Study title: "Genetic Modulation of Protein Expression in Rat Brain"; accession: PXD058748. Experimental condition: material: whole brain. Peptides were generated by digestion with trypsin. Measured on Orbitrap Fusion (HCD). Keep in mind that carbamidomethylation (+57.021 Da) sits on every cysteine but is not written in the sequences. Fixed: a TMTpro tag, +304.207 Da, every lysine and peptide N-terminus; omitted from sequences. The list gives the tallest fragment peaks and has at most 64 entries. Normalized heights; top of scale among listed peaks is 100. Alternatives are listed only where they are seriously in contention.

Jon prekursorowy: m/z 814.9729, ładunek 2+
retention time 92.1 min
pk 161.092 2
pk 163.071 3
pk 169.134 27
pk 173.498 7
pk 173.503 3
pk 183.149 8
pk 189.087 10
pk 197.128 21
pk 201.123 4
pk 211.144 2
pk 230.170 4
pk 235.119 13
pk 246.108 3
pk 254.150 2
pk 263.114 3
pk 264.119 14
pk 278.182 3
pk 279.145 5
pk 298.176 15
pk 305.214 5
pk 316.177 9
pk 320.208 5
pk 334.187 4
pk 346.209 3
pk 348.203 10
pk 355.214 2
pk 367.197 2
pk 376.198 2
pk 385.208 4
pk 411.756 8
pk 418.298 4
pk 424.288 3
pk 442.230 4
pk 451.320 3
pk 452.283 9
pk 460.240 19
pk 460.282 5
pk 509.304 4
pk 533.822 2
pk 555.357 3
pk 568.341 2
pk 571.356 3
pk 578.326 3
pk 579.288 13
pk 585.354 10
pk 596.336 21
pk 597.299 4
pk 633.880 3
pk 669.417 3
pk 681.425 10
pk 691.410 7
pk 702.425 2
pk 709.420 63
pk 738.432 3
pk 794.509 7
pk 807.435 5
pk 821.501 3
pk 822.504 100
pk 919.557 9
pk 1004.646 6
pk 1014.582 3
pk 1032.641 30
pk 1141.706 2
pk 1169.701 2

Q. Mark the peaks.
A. 822.50 is b5; 709.42 is b4; 1032.64 is b7; 169.13 is internal PV-28; 596.34 is b3; 197.13 is internal PV; 460.24 is y5; 298.18 is internal PVT; 264.12 is y3; 579.29 is y6-18; 235.12 is internal HP; 585.35 is b8^2; 681.43 is a4; 348.20 is internal PIH; 189.09 is internal TS; 919.56 is b6; 452.28 is b1; 183.15 is internal LP-28; 794.51 is a5; 691.41 is b4-18; 1004.65 is a7; 305.21 is tag ion; 807.44 is y8; 509.30 is b2; 597.30 is y6; 442.23 is y5-18; 201.12 is internal SL; 385.21 is internal PVTS; 334.19 is internal HPV; 633.88 is b9^2; 424.29 is a1; 578.33 is b3-18; 246.11 is y3-18; 163.07 is y2; 568.34 is a3; 1141.71 is a8; 211.14 is internal LP; 1169.70 is b8; 161.09 is internal TS-28

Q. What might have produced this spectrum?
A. FGSLLPIHPVTSG
Certainty: 99%

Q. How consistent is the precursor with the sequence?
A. Expected m/z 814.9702; deviation +3.3 ppm.